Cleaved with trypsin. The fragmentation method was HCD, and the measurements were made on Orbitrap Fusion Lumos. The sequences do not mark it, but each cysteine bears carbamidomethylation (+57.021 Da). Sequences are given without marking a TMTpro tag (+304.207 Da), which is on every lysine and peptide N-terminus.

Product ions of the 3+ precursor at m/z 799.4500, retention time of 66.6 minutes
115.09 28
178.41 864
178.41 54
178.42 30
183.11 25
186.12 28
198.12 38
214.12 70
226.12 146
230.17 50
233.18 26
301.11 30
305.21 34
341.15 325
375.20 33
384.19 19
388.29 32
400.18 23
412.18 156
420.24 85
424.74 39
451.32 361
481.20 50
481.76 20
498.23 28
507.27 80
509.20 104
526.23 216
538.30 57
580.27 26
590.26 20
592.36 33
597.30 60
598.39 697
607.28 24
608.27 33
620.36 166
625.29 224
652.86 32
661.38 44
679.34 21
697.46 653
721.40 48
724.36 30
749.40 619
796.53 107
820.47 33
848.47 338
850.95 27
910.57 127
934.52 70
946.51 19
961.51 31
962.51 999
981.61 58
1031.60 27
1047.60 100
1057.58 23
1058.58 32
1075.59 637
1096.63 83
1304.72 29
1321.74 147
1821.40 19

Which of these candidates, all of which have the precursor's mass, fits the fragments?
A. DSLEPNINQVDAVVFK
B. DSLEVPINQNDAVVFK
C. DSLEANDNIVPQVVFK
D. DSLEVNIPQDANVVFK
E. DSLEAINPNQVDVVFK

D, that is, DSLEVNIPQDANVVFK.

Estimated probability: 99%
Peak labels:
186.12,int(VN-CO)
198.12,int(PQ-CO)
214.12,int(VN)
226.12,int(PQ)
301.11,int(DAN)
305.21,intact tag
341.15,int(PQD)
400.18,int(DANV)
412.18,int(PQDA)
420.24,b1
451.32,y1
507.27,b2
526.23,int(PQDAN)
592.36,a3
598.39,y2
620.36,b3
625.29,int(PQDANV)
652.86,y9-NH3^2
661.38,y9^2
697.46,y3
721.40,a4
749.40,b4
796.53,y4
820.47,a5
848.47,b5
910.57,y5
934.52,a6
962.51,b6
981.61,y6
1047.60,a7
1057.58,b7-H2O
1058.58,b7-NH3
1075.59,b7
1096.63,y7
1304.72,y9-NH3
1321.74,y9